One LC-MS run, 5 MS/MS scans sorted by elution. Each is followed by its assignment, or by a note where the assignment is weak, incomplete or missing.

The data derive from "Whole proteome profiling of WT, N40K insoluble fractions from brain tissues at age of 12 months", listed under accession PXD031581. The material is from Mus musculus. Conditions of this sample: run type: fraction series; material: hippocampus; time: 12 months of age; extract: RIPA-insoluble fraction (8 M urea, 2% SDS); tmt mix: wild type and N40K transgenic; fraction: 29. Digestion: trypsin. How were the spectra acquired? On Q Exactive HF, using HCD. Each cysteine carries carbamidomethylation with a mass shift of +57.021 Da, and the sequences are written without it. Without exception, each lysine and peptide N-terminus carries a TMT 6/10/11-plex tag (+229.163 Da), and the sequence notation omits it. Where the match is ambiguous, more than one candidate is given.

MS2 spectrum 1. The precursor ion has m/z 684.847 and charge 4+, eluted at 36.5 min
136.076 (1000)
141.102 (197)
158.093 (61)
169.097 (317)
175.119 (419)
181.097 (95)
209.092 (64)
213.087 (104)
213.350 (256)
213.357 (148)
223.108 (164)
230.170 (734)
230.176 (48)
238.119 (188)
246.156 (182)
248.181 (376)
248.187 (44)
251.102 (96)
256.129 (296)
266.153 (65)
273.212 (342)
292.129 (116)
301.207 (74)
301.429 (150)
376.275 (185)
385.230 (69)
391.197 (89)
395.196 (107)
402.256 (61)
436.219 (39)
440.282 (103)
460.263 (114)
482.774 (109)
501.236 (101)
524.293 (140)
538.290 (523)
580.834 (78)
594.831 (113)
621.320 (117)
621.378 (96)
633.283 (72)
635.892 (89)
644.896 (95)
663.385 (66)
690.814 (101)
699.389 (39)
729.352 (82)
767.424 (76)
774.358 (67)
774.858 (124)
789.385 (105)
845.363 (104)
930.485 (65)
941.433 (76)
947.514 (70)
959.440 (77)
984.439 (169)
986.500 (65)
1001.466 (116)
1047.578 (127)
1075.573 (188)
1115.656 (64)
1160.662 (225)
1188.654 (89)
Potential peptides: {"ARPETYQIPASYQPDEEERAR with an M+1 precursor": "98%"}
Fragment assignments: immonium Y (136.076), intact tag (230.170), b7 2+ (538.290), y1 (175.119), a1 (273.212), internal PA (169.097), internal PAS (256.129), a8 (1160.662), internal PA-CO (141.102), internal PAS-H2O (238.119), b7 (1075.573), y2 (246.156), y8-NH3 (984.439), internal SY-CO (223.108), a7 (1047.578), y13 2+ isotope (774.858), internal YQ (292.129), y8 (1001.466), b8 2+ (594.831), y6 2+ (395.196), y6 (789.385), internal PD (213.087), b2-NH3 (440.282), y8 2+ (501.236), internal SY (251.102), b8 (1188.654), b5-NH3 (767.424), b1 (301.207), b6 (947.514), y3-NH3 (385.230), y13 2+ (774.358), y4 2+ (266.153), b6-NH3 (930.485), y1-NH3 (158.093), y3 (402.256)

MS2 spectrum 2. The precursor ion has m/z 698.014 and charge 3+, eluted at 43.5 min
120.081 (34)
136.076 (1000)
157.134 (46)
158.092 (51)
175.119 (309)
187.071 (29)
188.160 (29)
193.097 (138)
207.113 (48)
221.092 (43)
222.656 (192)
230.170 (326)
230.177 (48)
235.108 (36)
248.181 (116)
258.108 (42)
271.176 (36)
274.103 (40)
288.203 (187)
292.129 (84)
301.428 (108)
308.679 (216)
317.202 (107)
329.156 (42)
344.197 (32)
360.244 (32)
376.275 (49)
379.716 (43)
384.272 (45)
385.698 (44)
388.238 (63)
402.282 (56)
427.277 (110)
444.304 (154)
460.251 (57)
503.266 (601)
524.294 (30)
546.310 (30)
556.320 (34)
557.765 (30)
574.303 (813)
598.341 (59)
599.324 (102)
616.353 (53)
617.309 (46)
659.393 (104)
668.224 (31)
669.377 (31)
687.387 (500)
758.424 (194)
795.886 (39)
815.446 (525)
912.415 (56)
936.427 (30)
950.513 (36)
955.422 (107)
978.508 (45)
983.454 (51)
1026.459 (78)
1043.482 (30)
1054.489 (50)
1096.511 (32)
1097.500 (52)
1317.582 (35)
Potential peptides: {"SADALAGYAASDGD[Dehydrated]GDRLR": "80%"}
Fragment assignments: immonium Y (136.076), b4 (574.303), b3 (503.266), b7 (815.446), b5 (687.387), intact tag (230.170), y1 (175.119), y5 2+ (308.679), b6 (758.424), y3 2+ (222.656), y2 (288.203), y3 (444.304), internal GY-CO (193.097), y3-NH3 (427.277), y9-NH3 (955.422), b1 (317.202), a5 (659.393), y5-NH3 (599.324), internal AGY (292.129), y10-NH3 (1026.459), b2 (388.238), y5-H2O (598.341), y5 (616.353), y11-NH3 (1097.500), y1-NH3 (158.092), internal YA-CO (207.113), b8 (978.508), y7 2+ (385.698), internal GY (221.092), internal GDR (329.156), internal ADA (258.108), internal ASD (274.103), a8 (950.513), internal YA (235.108), y2-NH3 (271.176), y13-NH3 (1317.582), y11-H2O (1096.511), a2 (360.244), b5-H2O (669.377), y10 (1043.482), a4 (546.310), y11 2+ (557.765), internal AD (187.071)

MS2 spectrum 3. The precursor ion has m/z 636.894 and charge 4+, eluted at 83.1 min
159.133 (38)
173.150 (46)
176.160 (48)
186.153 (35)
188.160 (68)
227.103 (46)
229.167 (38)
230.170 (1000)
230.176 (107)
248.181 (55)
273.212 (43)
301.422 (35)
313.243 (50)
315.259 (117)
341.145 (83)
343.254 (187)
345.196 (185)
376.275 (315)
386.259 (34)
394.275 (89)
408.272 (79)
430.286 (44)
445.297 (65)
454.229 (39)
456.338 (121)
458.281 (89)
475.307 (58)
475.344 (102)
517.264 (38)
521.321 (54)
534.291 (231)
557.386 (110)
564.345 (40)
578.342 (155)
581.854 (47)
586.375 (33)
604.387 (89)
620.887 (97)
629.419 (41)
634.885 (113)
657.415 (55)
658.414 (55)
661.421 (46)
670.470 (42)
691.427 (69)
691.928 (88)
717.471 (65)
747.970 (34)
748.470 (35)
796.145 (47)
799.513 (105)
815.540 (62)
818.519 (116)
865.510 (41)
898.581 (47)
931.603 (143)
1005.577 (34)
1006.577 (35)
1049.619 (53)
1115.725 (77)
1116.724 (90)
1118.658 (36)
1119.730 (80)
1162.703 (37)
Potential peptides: {"DIKPENILIDRTGEIK with an M+3 precursor": "90%"}
Fragment assignments: intact tag (230.170), y1 (376.275), b1 (345.196), b6 2+ (578.342), b7 2+ (634.885), b2 (458.281), b8 2+ isotope (691.928), internal PEN (341.145), b3 2+ (408.272), b8 2+ (691.427), b3 (815.540), y4-H2O (657.415), y4-H2O isotope (658.414), b5 2+ (521.321), a2 (430.286), internal PENI (454.229), b9 2+ isotope (748.470), b9 2+ (747.970)

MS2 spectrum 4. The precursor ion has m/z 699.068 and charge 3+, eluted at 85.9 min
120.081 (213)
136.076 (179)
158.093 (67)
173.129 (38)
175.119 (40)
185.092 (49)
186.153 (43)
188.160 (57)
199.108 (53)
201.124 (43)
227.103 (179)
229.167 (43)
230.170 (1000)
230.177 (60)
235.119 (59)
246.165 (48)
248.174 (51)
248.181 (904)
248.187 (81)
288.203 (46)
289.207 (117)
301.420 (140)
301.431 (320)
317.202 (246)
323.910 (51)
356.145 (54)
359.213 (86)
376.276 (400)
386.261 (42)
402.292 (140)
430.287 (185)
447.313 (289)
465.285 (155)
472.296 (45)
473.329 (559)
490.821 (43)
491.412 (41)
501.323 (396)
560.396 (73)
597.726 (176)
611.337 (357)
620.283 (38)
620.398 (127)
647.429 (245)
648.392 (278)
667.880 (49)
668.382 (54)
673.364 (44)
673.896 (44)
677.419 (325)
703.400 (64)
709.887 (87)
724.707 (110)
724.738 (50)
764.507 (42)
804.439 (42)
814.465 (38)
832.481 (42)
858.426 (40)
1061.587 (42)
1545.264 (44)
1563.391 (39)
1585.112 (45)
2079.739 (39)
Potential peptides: {"SIAFPSIGSGRN[Deamidated]GFPK with an M+1 precursor": "80%", "SIAFPSIGSGRNGFPK with an M+2 precursor": "10%"}
Either deamidation, or the instrument picked a heavier isotope.
Fragment assignments (first sequence): intact tag (230.170), y2 (473.329), y1 (376.276), b3 (501.323), y4 (677.419), b4 (648.392), b1 (317.202), immonium F (120.081), b2 (430.287), a2 (402.292), y3 (620.398), a1 (289.207), b6 (832.481), b6-H2O (814.465)

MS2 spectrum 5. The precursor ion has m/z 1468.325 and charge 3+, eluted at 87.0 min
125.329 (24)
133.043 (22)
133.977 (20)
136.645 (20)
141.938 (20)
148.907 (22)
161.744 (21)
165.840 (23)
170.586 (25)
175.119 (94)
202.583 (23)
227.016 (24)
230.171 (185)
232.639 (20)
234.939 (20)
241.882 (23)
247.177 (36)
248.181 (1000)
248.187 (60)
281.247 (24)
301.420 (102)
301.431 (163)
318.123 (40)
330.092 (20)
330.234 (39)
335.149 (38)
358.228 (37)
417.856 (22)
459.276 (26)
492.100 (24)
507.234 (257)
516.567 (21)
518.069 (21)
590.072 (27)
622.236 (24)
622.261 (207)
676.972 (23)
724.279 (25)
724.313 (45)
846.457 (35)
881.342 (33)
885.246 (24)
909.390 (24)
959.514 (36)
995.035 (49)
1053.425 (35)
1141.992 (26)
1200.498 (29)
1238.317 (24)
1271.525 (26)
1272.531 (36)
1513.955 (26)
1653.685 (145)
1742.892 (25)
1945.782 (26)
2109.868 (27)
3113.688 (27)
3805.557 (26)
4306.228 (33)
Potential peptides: {"EGM[Oxidation]CRQTFTGHESDINAICFFPNGNAFATGSDDATCR with an M+3 precursor": "75%", "EGM[Oxidation]CRQTFTGHESDIN[Deamidated]AICFFPNGNAFATGSDDATCR with an M+2 precursor": "5%"}
Either deamidation, or the instrument picked a heavier isotope.
Fragment assignments (first sequence): y4 (507.234), y5 (622.261), intact tag (230.171), y16 (1653.685), y1 (175.119), y2-NH3 (318.123), y2 (335.149), y12 isotope (1272.531), y10 (1053.425), y8 (881.342), y11 (1200.498), y12 (1271.525), immonium C(cam) (133.043)